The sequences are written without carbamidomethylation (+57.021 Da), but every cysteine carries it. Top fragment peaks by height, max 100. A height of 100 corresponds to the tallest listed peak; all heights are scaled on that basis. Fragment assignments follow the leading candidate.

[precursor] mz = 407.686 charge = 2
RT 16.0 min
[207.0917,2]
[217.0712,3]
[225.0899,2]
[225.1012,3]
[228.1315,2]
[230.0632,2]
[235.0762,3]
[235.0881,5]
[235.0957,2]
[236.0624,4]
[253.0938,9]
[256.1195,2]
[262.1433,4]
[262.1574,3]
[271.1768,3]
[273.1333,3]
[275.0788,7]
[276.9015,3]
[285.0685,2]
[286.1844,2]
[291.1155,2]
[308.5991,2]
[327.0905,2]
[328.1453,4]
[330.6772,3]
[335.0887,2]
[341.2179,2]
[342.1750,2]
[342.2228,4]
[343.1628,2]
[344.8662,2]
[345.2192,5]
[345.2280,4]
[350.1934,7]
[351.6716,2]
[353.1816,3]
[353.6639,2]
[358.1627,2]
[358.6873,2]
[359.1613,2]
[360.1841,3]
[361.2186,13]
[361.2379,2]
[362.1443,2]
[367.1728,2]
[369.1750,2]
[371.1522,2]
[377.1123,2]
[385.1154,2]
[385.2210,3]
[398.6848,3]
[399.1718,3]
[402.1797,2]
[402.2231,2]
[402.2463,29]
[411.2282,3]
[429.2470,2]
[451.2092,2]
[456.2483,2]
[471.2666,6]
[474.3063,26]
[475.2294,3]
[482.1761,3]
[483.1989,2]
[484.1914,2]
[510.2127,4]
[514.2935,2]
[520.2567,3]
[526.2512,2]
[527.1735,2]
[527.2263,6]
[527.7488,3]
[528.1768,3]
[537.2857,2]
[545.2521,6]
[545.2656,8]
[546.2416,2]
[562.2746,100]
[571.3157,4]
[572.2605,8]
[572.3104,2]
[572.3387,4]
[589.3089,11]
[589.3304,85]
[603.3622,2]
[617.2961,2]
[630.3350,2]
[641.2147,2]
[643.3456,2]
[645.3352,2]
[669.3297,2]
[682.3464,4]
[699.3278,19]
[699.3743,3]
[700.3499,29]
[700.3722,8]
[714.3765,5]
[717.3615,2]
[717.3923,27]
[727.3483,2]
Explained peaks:
345.2280  y3 +GIR
402.2463  y4 +G
562.2746  y5 +C
699.3278  y6 +H
253.0938  b2 +DH
527.1735  b5 +CGG
271.1768  y2-NH3
385.2210  y4-NH3
545.2521  y5-NH3
273.1333  y5-NH3++
225.1012  a2
398.6848  prec-H2O++
399.1718  prec-NH3++
275.0788  int(CGG)
Potential peptides:
* DHCGGIR | almost certain, 98%
PTMs: only the fixed ones
Formula: C31H51N13O11S
Calculated mass: 813.3552 Da
Share of listed intensity explained: 31%
Bond coverage: 5 of 6
Taxon: Caulobacter vibrioides
Observed mass: 813.357 Da
Stretches of unproven order: I6-R7

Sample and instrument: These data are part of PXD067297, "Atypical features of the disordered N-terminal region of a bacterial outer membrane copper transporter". Material from Caulobacter vibrioides NA1000 was analysed. Sample conditions: strain: NA1000; medium: PYE. Proteolysis: trypsin. Spectrometer: timsTOF Pro.